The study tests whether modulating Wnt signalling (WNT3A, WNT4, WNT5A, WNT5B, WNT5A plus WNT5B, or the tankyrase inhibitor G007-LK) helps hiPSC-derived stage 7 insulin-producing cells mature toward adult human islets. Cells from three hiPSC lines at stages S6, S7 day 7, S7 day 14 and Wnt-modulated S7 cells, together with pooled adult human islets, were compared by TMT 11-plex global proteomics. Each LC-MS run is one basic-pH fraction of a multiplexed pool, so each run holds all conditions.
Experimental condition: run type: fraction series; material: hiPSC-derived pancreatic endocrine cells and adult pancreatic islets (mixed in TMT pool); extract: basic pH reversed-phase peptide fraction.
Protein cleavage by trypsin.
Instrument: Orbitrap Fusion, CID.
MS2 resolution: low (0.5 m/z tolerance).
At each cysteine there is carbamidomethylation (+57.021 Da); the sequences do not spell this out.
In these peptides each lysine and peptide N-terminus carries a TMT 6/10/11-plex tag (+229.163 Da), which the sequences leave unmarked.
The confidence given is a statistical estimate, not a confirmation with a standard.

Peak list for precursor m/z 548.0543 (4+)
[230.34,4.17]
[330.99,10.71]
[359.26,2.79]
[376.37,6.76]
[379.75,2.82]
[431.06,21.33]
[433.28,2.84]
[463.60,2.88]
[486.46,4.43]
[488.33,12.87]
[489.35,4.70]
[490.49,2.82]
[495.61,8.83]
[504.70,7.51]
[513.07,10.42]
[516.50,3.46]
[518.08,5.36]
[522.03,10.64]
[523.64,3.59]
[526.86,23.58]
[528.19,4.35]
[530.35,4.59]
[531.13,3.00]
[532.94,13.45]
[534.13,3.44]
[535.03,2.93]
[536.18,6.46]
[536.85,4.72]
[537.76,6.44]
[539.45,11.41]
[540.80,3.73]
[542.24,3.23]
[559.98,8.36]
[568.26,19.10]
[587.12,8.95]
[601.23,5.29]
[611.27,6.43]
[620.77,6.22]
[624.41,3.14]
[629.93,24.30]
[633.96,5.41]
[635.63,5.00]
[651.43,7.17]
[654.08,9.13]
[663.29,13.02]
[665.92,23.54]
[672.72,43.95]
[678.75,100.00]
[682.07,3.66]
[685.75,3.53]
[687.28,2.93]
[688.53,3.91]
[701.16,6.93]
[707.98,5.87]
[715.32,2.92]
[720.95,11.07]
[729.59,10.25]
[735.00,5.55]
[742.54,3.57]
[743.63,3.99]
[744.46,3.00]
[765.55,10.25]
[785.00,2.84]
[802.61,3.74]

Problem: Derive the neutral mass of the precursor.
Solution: From (m/z − 1.00728) × 4 we get 2188.188 Da.

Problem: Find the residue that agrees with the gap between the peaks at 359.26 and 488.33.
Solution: Delta = 129.07; match: glutamate (E) (residue mass 129.04).

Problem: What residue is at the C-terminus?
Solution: R (arginine).

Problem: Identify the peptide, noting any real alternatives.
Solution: EEVQSLREEAEKQR, 99%

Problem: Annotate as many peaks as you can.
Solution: 359.26 = b1, 431.06 = y5²⁺, 488.33 = b2, 489.35 = b2 M+1, 495.61 = y6²⁺, 559.98 = y7²⁺, 568.26 = y12³⁺, 587.12 = b3, 672.72 = b13³⁺, 715.32 = b4, 765.55 = b11²⁺